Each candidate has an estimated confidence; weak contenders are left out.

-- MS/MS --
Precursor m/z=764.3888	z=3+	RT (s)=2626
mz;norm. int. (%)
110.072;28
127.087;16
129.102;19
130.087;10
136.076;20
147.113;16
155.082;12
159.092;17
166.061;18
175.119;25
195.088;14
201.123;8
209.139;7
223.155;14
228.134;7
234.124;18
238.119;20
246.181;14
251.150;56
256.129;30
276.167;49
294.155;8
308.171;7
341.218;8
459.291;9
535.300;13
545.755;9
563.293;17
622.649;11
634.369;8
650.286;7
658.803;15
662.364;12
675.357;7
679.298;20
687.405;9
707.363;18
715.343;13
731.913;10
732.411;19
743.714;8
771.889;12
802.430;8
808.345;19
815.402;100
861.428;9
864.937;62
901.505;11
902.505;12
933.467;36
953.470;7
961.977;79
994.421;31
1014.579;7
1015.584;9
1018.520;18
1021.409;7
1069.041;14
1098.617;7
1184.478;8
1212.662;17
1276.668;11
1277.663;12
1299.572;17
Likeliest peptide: GPTLGHVSLLPENDRWNETR (confident)
Elemental formula: C99H155N31O32 | Monoisotopic mass: 2290.1454 Da | Precursor error: -0.4 ppm | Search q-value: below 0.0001 | Protein: ATP-dependent zinc metalloprotease YME1L1 (YME1L1, Q96TA2) | Position in protein: 625-644
Peak annotations: 110.07 imm(H); 127.09 a2; 155.08 b2; 159.09 imm(W); 175.12 y1; 195.09 int. GH; 201.12 int. SL; 228.13 a3; 238.12 b3-H2O; 256.13 b3; 276.17 y2; 294.16 int. GHV; 308.17 int. LGH; 535.30 a6; 545.76 y8^2; 563.29 b6; 634.37 a7; 650.29 y10-NH3^2; 658.80 y10^2; 662.36 b7; 715.34 y11^2; 771.89 y12^2; 815.40 y13^2; 861.43 y6; 864.94 y14^2; 933.47 y15^2; 953.47 y16-NH3^2; 961.98 y16^2; 1018.52 y17^2; 1069.04 y18^2; 1299.57 y10-NH3
Probably co-isolated: LHNM(ox)IVDLDNVVK/2 at m/z 763.41, with 147.11 y1; 246.18 y2; 251.15 b2; 459.29 y4; 687.41 y6; 802.43 y7; 901.51 y8; 1014.58 y9

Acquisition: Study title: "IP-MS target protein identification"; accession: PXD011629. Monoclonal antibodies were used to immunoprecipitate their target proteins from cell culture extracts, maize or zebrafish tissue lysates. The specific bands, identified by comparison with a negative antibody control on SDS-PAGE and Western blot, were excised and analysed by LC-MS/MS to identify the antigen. Sample details: material: SDS-PAGE gel band of immunoprecipitate; treatment: immunoprecipitation with monoclonal antibody; extract: antibody pull-down, in-gel digest. The protease here was trypsin. MS2 fragmentation method: HCD.